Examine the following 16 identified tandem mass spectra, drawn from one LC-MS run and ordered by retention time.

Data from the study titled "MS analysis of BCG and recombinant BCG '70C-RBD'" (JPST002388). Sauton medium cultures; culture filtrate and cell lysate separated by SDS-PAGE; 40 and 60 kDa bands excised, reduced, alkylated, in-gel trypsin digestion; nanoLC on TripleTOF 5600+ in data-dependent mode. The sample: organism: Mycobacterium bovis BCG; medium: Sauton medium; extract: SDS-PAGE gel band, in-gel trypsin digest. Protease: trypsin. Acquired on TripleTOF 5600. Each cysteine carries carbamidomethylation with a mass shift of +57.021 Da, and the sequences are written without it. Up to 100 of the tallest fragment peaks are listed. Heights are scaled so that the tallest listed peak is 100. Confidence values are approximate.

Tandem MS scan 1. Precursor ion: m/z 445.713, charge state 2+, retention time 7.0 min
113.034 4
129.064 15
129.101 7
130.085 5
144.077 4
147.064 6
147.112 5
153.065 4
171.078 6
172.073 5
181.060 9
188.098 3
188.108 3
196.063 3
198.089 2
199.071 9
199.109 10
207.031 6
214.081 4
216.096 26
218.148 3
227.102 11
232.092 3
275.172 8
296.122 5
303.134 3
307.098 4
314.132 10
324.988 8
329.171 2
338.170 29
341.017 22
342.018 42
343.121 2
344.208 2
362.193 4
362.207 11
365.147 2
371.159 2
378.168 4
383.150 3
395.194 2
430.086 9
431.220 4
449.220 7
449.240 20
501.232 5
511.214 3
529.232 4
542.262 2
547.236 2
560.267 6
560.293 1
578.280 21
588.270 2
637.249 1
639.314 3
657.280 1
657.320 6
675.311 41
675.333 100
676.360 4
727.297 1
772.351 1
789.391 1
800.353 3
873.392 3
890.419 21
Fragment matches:
147.112,y1+
218.148,y2+
275.172,y3+
362.207,y4+
449.240,y5+
578.280,y6+
675.333,y7+
338.170,y7++
395.194,y8++
216.096,b2+
529.232,b5+
129.101,y1-H2O+
130.085,y1-NH3+
431.220,y5-H2O+
560.267,y6-H2O+
657.320,y7-H2O+
772.351,y8-NH3+
198.089,b2-H2O+
199.071,b2-NH3+
296.122,b3-NH3+
511.214,b5-H2O+
727.297,b8-NH3+
501.232,a5+
890.419,precursor+
199.109,PE-CO internal
214.081,SSG-H2O internal
227.102,PE internal
232.092,SSG internal
Ranked matches:
* TNPESSGAK: very high
Matched intensity: 56%
Observed mass: 889.411 Da

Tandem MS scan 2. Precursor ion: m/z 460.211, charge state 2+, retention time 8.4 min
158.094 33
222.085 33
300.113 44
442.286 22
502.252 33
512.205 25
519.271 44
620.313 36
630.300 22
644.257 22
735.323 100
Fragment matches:
735.323,y6+
300.113,b3+
644.257,b6+
158.094,y1-NH3+
512.205,b5-NH3+
Ranked matches:
* SPDTQDTR: high
Matched intensity: 54%
Observed mass: 918.407 Da

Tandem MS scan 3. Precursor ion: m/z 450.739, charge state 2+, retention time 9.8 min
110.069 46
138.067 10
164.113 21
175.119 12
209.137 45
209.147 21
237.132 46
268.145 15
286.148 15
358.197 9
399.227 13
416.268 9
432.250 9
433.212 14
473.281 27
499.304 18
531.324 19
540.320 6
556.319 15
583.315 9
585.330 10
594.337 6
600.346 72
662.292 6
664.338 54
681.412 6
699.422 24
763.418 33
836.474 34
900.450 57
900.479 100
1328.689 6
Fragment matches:
175.119,y1+
416.268,y3+
664.338,y5+
763.418,y6+
237.132,b2+
286.148,y2-NH3+
600.346,y5-CH4SO+
209.137,a2+
110.069,H immonium
Ranked matches:
* HVTM[+15.9949]LQR: very high
Matched intensity: 42%
Observed mass: 899.463 Da

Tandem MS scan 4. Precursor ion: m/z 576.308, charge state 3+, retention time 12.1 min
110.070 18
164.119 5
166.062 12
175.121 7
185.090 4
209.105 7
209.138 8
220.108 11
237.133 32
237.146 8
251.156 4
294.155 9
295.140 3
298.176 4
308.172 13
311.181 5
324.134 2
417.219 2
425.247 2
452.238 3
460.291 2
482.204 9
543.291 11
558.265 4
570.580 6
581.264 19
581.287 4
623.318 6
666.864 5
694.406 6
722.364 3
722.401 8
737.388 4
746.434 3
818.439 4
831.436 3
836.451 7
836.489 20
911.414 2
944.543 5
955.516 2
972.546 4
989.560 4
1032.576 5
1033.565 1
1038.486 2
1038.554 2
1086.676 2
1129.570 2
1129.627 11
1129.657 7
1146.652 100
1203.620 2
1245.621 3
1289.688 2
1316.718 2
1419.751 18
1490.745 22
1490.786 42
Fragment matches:
175.121,y1+
836.489,y7+
1146.652,y10+
666.864,y12++
1419.751,y13+
1490.786,y14+
237.133,b2+
308.172,b3+
581.264,b6+
311.181,y5-NH3++
722.401,y6-NH3+
1032.576,y9-NH3+
1129.627,y10-NH3+
737.388,y14-NH3++
209.138,a2+
209.105,HA internal
110.070,H immonium
Ranked matches:
* VHASADPGRPTNVHLR: high
Matched intensity: 62%
Observed mass: 1725.902 Da

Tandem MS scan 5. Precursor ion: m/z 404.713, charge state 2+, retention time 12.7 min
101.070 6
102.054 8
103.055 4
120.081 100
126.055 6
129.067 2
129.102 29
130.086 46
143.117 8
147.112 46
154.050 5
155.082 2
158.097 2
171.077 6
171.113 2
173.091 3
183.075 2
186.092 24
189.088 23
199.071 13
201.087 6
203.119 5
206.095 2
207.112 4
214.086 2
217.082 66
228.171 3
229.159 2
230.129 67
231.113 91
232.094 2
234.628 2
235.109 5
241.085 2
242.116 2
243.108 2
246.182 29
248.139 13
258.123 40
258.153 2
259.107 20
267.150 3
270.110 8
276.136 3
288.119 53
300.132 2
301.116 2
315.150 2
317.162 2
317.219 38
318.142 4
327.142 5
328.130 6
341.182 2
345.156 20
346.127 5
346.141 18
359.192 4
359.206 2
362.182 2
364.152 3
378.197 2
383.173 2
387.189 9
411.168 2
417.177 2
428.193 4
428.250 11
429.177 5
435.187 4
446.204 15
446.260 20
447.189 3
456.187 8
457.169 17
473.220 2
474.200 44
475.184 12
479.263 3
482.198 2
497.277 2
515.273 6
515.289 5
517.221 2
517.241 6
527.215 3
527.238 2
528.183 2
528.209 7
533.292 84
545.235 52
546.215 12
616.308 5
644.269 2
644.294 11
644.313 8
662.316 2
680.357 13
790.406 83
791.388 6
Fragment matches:
147.112,y1+
246.182,y2+
317.219,y3+
446.260,y4+
533.292,y5+
267.150,y5++
680.357,y6+
276.136,b2+
662.316,b6+
129.102,y1-H2O+
130.086,y1-NH3+
228.171,y2-H2O+
229.159,y2-NH3+
428.250,y4-H2O+
515.289,y5-H2O+
258.123,b2-H2O+
259.107,b2-NH3+
345.156,b3-H2O+
346.141,b3-NH3+
474.200,b4-H2O+
475.184,b4-NH3+
545.235,b5-H2O+
546.215,b5-NH3+
644.313,b6-H2O+
101.070,a1+
248.139,a2+
143.117,AV-CO internal
171.113,AV internal
173.091,EA-CO internal
183.075,EA-H2O internal
189.088,SE-CO internal
199.071,SE-H2O internal
201.087,EA internal
207.112,FS-CO internal
217.082,SE internal
235.109,FS internal
270.110,SEA-H2O internal
288.119,SEA internal
364.152,FSE internal
387.189,SEAV internal
435.187,FSEA internal
102.054,E immonium
120.081,F immonium
Ranked matches:
* QFSEAVK: very high
Matched intensity: 66%
Observed mass: 807.411 Da

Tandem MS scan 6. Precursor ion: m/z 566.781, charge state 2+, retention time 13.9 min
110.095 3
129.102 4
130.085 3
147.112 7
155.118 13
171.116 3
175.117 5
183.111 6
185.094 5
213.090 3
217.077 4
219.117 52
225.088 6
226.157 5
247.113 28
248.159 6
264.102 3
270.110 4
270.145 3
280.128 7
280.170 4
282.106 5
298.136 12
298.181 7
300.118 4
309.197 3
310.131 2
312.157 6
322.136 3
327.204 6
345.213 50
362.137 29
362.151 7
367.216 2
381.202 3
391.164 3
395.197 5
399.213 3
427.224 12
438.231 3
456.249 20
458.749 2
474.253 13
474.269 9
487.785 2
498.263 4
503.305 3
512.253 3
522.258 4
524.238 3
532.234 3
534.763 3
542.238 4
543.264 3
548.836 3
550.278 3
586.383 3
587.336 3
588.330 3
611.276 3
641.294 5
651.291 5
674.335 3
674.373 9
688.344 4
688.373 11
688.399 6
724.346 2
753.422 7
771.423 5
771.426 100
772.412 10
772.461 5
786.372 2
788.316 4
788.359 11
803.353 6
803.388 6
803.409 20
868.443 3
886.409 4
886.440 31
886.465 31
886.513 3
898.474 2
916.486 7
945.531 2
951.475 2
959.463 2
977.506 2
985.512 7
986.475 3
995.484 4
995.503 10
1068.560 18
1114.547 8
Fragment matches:
147.112,y1+
248.159,y2+
345.213,y3+
474.253,y4+
587.336,y5+
674.373,y6+
771.426,y7+
886.440,y8+
985.512,y9+
247.113,b2+
362.137,b3+
788.359,b7+
129.102,y1-H2O+
130.085,y1-NH3+
327.204,y3-H2O+
456.249,y4-H2O+
753.422,y7-H2O+
868.443,y8-H2O+
183.111,b2-CH4SO+
298.136,b3-CH4SO+
641.294,b6-H2O+
724.346,b7-CH4SO+
219.117,a2+
282.106,DPS-H2O internal
300.118,DPS internal
Ranked matches:
* M[+15.9949]VDPSIEPTK: very high
Matched intensity: 54%
Observed mass: 1131.547 Da

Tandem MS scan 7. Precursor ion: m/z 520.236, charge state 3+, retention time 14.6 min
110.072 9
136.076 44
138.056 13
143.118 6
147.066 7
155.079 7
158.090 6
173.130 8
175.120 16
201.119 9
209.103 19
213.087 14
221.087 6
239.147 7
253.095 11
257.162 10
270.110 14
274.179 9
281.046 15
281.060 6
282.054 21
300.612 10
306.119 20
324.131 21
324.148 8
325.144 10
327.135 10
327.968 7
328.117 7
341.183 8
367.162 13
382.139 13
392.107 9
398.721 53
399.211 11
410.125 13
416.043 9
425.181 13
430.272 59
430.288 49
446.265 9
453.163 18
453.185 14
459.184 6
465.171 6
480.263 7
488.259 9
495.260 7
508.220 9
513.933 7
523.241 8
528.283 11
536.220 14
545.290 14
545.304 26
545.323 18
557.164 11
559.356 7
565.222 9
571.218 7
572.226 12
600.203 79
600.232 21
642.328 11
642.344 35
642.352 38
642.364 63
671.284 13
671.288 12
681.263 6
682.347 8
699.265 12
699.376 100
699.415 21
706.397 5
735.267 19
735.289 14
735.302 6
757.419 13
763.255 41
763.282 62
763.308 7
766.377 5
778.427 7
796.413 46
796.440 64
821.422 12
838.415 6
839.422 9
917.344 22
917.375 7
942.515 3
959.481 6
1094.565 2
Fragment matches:
175.120,y1+
430.272,y4+
545.304,y5+
642.352,y6+
699.376,y7+
796.440,y8+
398.721,y8++
959.481,y9+
209.103,b2+
324.131,b3+
600.203,b5+
300.612,b5++
763.282,b6+
382.139,b6++
917.344,b8+
459.184,b8++
565.222,b10++
158.090,y1-NH3+
257.162,y2-NH3+
528.283,y5-NH3+
682.347,y7-NH3+
341.183,y7-H2O++
778.427,y8-H2O+
306.119,b3-H2O+
213.087,PD internal
253.095,HD internal
270.110,GPD internal
367.162,PGPD internal
110.072,H immonium
136.076,Y immonium
Ranked matches:
* AHDEM[+15.9949]YPGPDGVVR: very high
Matched intensity: 48%
Observed mass: 1557.686 Da

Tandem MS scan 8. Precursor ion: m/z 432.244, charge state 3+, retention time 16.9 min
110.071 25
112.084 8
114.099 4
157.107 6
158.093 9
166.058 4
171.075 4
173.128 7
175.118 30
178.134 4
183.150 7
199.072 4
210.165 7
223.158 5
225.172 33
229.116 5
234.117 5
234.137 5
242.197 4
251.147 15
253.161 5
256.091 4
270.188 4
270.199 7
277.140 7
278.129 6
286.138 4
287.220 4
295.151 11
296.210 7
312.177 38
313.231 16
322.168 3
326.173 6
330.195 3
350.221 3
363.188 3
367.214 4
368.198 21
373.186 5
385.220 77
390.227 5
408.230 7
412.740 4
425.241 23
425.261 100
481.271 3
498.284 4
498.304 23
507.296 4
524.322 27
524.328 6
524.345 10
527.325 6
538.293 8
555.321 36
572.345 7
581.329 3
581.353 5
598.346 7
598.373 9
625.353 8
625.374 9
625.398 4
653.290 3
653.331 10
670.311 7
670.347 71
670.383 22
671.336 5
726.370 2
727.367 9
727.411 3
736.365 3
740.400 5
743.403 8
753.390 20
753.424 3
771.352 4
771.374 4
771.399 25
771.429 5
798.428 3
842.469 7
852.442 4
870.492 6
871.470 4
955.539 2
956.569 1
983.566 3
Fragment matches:
175.118,y1+
312.177,y2+
425.261,y3+
524.328,y4+
625.374,y5+
740.400,y6+
270.188,b2+
385.220,b3+
498.304,b4+
555.321,b5+
670.347,b6+
771.399,b7+
983.566,b9+
157.107,y1-H2O+
158.093,y1-NH3+
295.151,y2-NH3+
408.230,y3-NH3+
507.296,y4-NH3+
253.161,b2-NH3+
367.214,b3-H2O+
368.198,b3-NH3+
481.271,b4-NH3+
538.293,b5-NH3+
653.331,b6-NH3+
753.390,b7-H2O+
852.442,b8-H2O+
242.197,a2+
527.325,a5+
743.403,a7+
229.116,ID internal
251.147,LH internal
286.138,DLG internal
110.071,H immonium
Ranked matches:
* RIDLGDTVLHR: very high
Matched intensity: 62%
Observed mass: 1293.710 Da

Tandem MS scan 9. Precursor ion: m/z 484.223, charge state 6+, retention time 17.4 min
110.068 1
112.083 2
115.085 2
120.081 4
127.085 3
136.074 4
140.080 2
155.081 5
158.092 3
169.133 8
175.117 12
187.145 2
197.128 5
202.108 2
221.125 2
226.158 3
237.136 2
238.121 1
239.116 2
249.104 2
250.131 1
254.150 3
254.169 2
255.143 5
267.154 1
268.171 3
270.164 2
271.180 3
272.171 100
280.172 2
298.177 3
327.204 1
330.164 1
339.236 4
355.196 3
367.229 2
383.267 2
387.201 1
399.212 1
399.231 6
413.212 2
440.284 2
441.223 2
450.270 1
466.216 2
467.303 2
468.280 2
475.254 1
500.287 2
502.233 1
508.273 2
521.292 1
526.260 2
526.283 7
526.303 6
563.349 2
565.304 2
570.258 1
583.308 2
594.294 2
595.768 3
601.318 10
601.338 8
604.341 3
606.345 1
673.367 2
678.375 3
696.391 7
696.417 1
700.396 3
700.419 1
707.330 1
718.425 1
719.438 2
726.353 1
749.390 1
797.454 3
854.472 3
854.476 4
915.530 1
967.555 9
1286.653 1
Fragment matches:
175.117,y1+
441.223,y3+
570.258,y4+
707.330,y5+
595.768,y10++
237.136,b2+
594.294,b10++
1286.653,b11+
158.092,y1-NH3+
110.068,H immonium
120.081,F immonium
136.074,Y immonium
Ranked matches:
* VHQFDKVEGFVYCTPADAEHEHER: high
Matched intensity: 11%
Observed mass: 2899.294 Da

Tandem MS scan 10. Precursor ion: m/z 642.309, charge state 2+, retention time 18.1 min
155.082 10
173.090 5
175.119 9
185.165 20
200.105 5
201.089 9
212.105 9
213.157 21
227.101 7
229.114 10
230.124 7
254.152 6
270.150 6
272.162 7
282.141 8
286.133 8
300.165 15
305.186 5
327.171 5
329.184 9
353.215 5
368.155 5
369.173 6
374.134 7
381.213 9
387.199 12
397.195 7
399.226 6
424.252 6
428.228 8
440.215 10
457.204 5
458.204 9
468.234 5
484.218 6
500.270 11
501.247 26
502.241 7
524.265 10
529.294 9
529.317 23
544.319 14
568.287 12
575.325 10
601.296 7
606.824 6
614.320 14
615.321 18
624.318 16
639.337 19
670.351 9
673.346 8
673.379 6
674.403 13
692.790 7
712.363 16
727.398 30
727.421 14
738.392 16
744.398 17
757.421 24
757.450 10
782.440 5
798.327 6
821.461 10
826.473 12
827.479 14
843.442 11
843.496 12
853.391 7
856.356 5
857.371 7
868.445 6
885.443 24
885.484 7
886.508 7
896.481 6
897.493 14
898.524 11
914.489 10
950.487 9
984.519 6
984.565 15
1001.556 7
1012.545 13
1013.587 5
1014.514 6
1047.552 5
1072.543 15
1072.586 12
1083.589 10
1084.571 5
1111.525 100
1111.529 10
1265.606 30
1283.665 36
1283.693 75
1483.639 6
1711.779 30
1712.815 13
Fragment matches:
175.119,y1+
568.287,y4+
639.337,y5+
738.392,y6+
885.443,y7+
1111.529,y9+
173.090,b2+
270.150,b3+
674.403,y6-CH4SO+
155.082,b2-H2O+
Ranked matches:
* ATPEM[+15.9949]VAFM[+15.9949]VR: high
Matched intensity: 10%
Observed mass: 1282.603 Da
Likely also present: GAAADAVLLNPDR [z=2] - b3+ 200.105, y3+ 387.199, b6+ 457.204, b9+ 782.440, y7+ 826.473, b10+ 896.481, y9+ 1012.545

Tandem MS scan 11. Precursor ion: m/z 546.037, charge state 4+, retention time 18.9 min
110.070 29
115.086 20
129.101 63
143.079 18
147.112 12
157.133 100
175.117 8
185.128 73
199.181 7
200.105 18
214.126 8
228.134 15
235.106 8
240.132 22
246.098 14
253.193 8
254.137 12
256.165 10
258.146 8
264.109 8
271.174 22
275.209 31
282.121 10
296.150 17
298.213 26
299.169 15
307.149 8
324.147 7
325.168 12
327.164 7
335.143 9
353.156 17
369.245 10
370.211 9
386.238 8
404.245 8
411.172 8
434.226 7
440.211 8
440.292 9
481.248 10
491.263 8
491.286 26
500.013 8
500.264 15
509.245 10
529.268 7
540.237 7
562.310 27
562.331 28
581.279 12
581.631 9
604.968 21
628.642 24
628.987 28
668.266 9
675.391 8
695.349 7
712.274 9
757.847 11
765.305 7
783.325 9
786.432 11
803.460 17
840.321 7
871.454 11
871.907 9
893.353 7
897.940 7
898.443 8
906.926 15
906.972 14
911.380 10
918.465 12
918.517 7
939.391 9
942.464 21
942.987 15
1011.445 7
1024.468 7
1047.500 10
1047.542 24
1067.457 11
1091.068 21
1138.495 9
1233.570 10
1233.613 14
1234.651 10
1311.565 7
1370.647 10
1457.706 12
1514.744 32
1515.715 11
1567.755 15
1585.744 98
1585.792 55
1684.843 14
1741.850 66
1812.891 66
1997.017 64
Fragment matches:
147.112,y1+
275.209,y2+
404.245,y3+
491.286,y4+
562.310,y5+
675.391,y6+
803.460,y7+
1047.542,y9+
1233.613,y10+
1370.647,y11+
1457.706,y12+
1514.744,y13+
1585.744,y14+
529.268,y14+++
1684.843,y15+
1741.850,y16+
581.279,y16+++
1812.891,y17+
604.968,y17+++
942.464,y18++
628.642,y18+++
1997.017,y19+
185.128,b2+
298.213,b3+
369.245,b4+
440.292,b5+
129.101,y1-H2O+
386.238,y3-H2O+
786.432,y7-NH3+
1567.755,y14-H2O+
897.940,y17-H2O++
898.443,y17-NH3++
157.133,a2+
1091.068,precursor++
200.105,AAG internal
228.134,AGV internal
240.132,EK-H2O internal
256.165,IAA internal
258.146,EK internal
264.109,GSH-H2O internal
282.121,GSH internal
296.150,HW-CO internal
299.169,AAGV internal
324.147,HW internal
353.156,AGSH internal
110.070,H immonium
Ranked matches:
* ALIAAGVAGSHWEDQLASEKK: very high
Matched intensity: 65%
Observed mass: 2180.119 Da

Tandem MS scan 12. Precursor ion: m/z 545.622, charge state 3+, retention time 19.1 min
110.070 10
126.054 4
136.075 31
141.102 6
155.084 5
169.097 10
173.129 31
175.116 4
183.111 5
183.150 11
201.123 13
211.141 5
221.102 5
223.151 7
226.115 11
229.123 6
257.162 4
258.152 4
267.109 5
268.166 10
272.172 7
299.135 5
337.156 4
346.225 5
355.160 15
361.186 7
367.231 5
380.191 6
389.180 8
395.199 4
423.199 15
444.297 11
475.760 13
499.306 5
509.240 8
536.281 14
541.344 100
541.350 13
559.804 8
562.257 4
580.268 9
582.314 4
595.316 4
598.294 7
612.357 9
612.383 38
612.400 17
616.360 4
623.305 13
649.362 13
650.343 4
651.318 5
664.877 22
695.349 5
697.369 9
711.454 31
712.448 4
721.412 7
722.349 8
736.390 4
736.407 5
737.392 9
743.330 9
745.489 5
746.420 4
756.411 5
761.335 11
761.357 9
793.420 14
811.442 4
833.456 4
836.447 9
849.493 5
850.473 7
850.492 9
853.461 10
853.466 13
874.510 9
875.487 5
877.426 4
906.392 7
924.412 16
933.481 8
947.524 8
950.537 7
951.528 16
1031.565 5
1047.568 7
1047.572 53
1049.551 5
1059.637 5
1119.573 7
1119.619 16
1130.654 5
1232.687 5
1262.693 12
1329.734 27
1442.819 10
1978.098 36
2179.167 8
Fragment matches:
175.116,y1+
444.297,y4+
541.344,y5+
612.383,y6+
711.454,y7+
874.510,y8+
1262.693,y12+
598.294,b7+
761.357,b8+
924.412,b9+
257.162,y2-NH3+
695.349,y14-NH3++
355.160,b4-H2O+
509.240,b6-H2O+
580.268,b7-H2O+
743.330,b8-H2O+
906.392,b9-H2O+
201.123,a2+
268.166,VAP internal
299.135,GSPG internal
389.180,PGAY internal
651.318,PGAYYV internal
136.075,Y immonium
Ranked matches:
* EVGSPGAYYVAPAVVR: very high
Matched intensity: 34%
Observed mass: 1633.844 Da
Likely also present: SIGVEHILPIAPPPQEARPR [z=4] - y2+ 272.172, y6+ 756.411, y7+ 853.466, y9+ 1047.572, b11+ 1130.654

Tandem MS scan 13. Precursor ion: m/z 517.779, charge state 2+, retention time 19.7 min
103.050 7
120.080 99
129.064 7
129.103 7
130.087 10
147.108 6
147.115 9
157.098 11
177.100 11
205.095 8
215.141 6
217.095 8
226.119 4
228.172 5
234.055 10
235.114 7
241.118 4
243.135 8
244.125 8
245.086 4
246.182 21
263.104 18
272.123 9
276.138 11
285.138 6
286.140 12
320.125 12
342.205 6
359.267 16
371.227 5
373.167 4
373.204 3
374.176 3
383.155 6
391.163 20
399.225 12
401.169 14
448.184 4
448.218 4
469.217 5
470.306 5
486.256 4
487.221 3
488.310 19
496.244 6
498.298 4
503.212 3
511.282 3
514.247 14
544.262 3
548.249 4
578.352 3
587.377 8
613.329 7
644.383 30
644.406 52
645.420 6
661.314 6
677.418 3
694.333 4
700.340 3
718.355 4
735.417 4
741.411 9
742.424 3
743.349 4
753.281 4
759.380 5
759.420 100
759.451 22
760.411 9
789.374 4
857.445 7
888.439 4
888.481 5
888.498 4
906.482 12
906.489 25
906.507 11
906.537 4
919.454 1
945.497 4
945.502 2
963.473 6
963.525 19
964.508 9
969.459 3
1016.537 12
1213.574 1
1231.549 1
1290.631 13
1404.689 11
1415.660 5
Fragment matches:
147.115,y1+
246.182,y2+
359.267,y3+
488.310,y4+
587.377,y5+
644.406,y6+
759.420,y7+
906.489,y8+
963.525,y9+
129.064,b2+
276.138,b3+
391.163,b4+
448.184,b5+
789.374,b8+
888.439,b9+
129.103,y1-H2O+
130.087,y1-NH3+
228.172,y2-H2O+
470.306,y4-H2O+
741.411,y7-H2O+
888.481,y8-H2O+
945.502,y9-H2O+
157.098,GV internal
215.141,EL-CO internal
243.135,EL internal
263.104,FD internal
272.123,DGV internal
286.140,GVE internal
320.125,GFD internal
342.205,VEL internal
399.225,GVEL internal
401.169,DGVE internal
120.080,F immonium
Ranked matches:
* AGFDGVELVK: very high
Matched intensity: 60%
Observed mass: 1033.543 Da

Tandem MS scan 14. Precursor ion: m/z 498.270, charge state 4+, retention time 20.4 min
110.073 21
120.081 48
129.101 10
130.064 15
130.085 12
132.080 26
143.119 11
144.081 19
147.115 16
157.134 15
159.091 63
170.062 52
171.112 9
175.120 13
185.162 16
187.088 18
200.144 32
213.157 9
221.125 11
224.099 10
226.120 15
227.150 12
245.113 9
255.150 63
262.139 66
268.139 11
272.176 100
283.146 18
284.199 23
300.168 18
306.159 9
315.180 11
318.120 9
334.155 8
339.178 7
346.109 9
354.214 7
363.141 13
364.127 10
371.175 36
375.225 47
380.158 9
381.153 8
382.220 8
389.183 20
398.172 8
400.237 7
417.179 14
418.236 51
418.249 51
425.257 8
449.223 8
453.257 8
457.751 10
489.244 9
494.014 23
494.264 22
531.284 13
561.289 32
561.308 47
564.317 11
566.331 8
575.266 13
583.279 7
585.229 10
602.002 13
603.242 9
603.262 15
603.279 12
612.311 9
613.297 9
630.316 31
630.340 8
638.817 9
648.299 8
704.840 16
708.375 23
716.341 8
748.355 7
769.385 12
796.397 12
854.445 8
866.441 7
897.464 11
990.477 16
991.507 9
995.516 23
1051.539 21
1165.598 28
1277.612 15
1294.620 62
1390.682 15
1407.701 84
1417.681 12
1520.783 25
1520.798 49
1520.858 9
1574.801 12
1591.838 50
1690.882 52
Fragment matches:
175.120,y1+
418.236,y4+
630.316,y6+
457.751,y8++
1051.539,y9+
1165.598,y10+
1294.620,y11+
1407.701,y12+
1520.798,y13+
1591.838,y14+
531.284,y14+++
1690.882,y15+
602.002,y16+++
300.168,b2+
400.237,y4-H2O+
612.311,y6-H2O+
613.297,y6-NH3+
769.385,y7-NH3+
897.464,y8-NH3+
449.223,y8-NH3++
1277.612,y11-NH3+
638.817,y11-H2O++
1390.682,y12-NH3+
1574.801,y14-NH3+
272.176,a2+
494.014,precursor-NH3++++
284.199,LVA internal
363.141,ENH-H2O internal
381.153,ENH internal
382.220,QRP internal
110.073,H immonium
159.091,W immonium
494.264,precursor-NH3++++ isotope
Ranked matches:
* WLVAILENHQRPDGSVR: very high
Matched intensity: 43%
Observed mass: 1989.051 Da

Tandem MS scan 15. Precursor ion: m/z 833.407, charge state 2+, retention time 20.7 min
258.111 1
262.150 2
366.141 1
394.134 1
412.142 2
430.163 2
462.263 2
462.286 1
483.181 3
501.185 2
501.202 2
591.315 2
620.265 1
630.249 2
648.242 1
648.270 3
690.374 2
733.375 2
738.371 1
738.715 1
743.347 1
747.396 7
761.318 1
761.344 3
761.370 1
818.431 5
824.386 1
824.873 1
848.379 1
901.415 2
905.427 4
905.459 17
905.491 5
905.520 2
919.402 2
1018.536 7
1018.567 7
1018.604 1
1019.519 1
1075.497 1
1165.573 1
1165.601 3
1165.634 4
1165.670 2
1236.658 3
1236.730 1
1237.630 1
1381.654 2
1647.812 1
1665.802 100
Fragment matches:
262.150,y2+
462.263,y4+
591.315,y5+
690.374,y6+
747.396,y7+
818.431,y8+
905.459,y9+
1018.567,y10+
1165.634,y11+
1236.658,y12+
258.111,b3+
430.163,b5+
501.202,b6+
648.270,b7+
761.344,b8+
848.379,b9+
919.402,b10+
1075.497,b12+
412.142,b5-H2O+
483.181,b6-H2O+
630.249,b7-H2O+
743.347,b8-H2O+
901.415,b10-H2O+
620.265,a7+
824.386,precursor-H2O++
1665.802,precursor+
Ranked matches:
* AGEGDAFISAGVETVSR: very high
Matched intensity: 80%
Observed mass: 1664.799 Da

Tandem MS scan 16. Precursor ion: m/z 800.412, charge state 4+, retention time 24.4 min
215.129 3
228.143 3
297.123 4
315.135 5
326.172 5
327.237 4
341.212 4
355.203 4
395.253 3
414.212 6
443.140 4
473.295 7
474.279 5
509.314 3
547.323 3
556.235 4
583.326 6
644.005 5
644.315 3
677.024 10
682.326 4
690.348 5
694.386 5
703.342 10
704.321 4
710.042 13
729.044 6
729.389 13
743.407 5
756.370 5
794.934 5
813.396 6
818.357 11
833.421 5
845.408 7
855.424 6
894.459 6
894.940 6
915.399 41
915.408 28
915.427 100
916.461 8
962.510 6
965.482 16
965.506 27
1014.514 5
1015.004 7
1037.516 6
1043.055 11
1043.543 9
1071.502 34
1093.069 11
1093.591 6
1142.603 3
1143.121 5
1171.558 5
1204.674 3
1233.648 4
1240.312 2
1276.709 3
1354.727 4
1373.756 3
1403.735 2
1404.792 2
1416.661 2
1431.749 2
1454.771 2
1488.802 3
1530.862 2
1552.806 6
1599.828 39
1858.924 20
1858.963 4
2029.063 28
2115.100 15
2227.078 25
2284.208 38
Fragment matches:
703.342,y6+
818.357,y7+
915.408,y8+
1071.502,y10+
1276.709,b13+
1373.756,b14+
894.459,b18++
1858.963,b19+
965.506,b20++
2029.063,b21+
1093.069,b23++
2284.208,b24+
1142.603,b24++
443.140,PDDD internal
Ranked matches:
* VGAGEIETVLLGHPDVAEAAVVGVPDDDLGQR: high
Matched intensity: 28%
Observed mass: 3197.619 Da